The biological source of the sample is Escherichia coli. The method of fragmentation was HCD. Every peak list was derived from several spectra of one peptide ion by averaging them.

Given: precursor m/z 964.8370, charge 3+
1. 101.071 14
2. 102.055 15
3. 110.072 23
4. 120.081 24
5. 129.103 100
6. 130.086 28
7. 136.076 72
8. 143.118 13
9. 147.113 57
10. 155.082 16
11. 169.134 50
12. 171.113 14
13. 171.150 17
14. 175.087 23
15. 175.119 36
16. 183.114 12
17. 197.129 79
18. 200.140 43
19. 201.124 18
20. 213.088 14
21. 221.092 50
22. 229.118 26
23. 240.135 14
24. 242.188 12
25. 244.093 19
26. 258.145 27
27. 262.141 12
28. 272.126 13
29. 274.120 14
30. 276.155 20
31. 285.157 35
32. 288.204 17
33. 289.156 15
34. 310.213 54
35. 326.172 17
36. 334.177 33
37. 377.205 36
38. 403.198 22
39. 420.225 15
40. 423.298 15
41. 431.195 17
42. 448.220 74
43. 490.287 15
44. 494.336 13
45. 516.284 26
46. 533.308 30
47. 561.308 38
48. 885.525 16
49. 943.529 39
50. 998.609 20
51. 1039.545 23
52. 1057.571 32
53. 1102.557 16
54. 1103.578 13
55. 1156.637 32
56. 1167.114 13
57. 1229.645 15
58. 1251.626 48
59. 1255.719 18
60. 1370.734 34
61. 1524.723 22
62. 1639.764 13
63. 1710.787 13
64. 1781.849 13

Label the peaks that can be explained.
m/z 129.103: y1-H2O
m/z 448.220: b4
m/z 136.076: Imm-Y
m/z 147.113: y1
m/z 310.213: int(PVI)
m/z 221.092: b2
m/z 1251.626: y11
m/z 561.308: b5
m/z 377.205: y3
m/z 285.157: int(GLN)
m/z 334.177: b3
m/z 533.308: a5
m/z 130.086: y1-NH3
m/z 258.145: y2-H2O
m/z 1524.723: y14
m/z 276.155: y2
m/z 998.609: b9
m/z 244.093: int(ADG)
m/z 431.195: b4-NH3
m/z 885.525: b8
m/z 1102.557: b21++
m/z 423.298: int(PVIL)
m/z 490.287: y4
m/z 102.055: Imm-E
m/z 420.225: a4
m/z 101.071: Imm-Q
m/z 1639.764: y15
m/z 494.336: int(PVILA)
m/z 1710.787: y16
m/z 1781.849: y17

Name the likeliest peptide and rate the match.
YGLNIKPVILAADGSEPDLSQQALTEK, carrying a sodium ion in place of a proton (+21.982 Da) at an undetermined site (99%)

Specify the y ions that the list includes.
y1, y2, y3, y4, y11, y14, y15, y16 and y17.